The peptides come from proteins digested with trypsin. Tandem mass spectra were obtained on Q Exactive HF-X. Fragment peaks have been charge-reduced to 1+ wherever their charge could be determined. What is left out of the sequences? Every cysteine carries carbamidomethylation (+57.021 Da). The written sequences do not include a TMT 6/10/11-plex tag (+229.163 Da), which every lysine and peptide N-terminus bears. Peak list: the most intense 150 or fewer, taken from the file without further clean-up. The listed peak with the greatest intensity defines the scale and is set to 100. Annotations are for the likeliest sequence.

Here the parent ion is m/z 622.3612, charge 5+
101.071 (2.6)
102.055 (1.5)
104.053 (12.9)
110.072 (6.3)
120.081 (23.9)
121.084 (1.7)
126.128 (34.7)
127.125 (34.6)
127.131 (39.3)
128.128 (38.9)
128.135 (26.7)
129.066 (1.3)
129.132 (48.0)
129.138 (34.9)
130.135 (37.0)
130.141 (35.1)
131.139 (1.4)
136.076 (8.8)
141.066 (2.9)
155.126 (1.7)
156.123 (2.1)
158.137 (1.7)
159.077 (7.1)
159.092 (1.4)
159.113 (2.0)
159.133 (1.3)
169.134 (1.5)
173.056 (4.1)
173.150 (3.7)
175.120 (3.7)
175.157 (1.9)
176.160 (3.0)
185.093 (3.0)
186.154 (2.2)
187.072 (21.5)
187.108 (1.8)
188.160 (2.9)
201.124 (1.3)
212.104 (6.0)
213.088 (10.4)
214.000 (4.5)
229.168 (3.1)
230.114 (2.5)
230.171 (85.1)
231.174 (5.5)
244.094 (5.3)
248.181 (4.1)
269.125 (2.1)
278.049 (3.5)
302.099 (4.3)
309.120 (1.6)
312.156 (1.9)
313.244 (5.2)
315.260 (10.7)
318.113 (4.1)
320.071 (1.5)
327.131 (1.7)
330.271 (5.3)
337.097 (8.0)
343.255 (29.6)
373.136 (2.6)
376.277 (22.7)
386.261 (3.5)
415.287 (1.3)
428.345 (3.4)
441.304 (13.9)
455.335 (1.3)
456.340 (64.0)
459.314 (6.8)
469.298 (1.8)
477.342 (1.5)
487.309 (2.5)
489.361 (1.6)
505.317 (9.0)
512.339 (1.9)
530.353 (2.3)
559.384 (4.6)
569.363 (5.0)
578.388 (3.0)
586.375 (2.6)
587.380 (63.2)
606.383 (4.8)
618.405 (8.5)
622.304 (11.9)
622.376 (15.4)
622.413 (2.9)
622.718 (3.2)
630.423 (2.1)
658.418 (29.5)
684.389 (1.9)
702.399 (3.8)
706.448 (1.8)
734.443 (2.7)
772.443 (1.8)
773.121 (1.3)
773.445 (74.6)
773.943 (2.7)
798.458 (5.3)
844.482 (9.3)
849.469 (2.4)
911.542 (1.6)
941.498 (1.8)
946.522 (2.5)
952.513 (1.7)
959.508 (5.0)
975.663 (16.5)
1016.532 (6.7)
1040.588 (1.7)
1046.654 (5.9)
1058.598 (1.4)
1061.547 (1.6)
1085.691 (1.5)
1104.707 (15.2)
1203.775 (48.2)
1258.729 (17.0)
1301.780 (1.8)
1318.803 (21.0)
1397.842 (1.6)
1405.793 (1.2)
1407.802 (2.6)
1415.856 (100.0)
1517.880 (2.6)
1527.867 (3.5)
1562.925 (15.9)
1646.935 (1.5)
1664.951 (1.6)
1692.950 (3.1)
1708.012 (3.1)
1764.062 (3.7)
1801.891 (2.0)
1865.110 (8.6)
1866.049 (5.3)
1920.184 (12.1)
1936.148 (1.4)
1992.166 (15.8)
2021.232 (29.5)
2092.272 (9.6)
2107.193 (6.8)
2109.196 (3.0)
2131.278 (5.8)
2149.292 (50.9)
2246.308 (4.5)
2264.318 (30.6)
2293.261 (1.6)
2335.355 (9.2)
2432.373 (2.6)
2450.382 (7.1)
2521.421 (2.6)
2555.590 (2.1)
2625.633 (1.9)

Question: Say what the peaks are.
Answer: 376.28 y1 +K, 505.32 y2 +E, 618.41 y3 +L, 975.66 y4 +K, 1104.71 y5 +E, 1203.78 y6 +V, 1318.80 y7 +D, 1415.86 y8 +P, 1562.93 y9 +F, 1920.18 y10 +K, 2021.23 y11 +T, 2092.27 y12 +A, 2149.29 y13 +G, 2264.32 y14 +D, 2335.36 y15 +A, 2450.38 y16 +D, 2521.42 y17 +A, 343.26 b1 +I, 456.34 b2 +L, 587.38 b3 +M, 658.42 b4 +A, 773.45 b5 +D, 844.48 b6 +A, 959.51 b7 +D, 1016.53 b8 +G, 1692.95 b12, 487.31 y2-H2O, 1301.78 y7-NH3, 1397.84 y8-H2O, 2131.28 y13-H2O, 2246.31 y14-H2O, 2432.37 y16-H2O, 941.50 b7-H2O, 1527.87 b11-H2O, 315.26 a1, 428.35 a2, 559.38 a3, 630.42 a4, 1664.95 a12, 101.07 int GA-CO, 129.07 int GA, 159.08 int AD-CO, 173.06 int DG, 185.09 int PD-CO, 187.07 int AD, 212.10 int GAT-H2O, 213.09 int PD, 230.11 int GAT, 244.09 int ADG, 302.10 int DAD, 312.16 int PDV, 318.11 int MAD, 373.14 int ADAD, 441.30 int TK-H2O, 459.31 int TK, 512.34 int ATK-H2O, 530.35 int ATK, 586.38 int VEK, 606.38 int TKF, 798.46 int PDVEK, 911.54 int PDVEKL, 102.06 immonium E, 104.05 immonium M, 120.08 immonium F, 230.17 whole tag, 126.13 tag reporter, 127.13 tag reporter, 127.13 tag reporter, 128.13 tag reporter, 128.14 tag reporter, 129.13 tag reporter, 129.14 tag reporter, 130.14 tag reporter, 130.14 tag reporter, 131.14 tag reporter, 121.08 immonium F 13C, 231.17 whole tag 13C

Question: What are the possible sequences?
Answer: ILMADADGATKFPDVEKLEK - 0.99

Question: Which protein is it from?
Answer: Dolichyl-phosphate beta-glucosyltransferase (ALG5, Q9Y673), residues 159 to 178.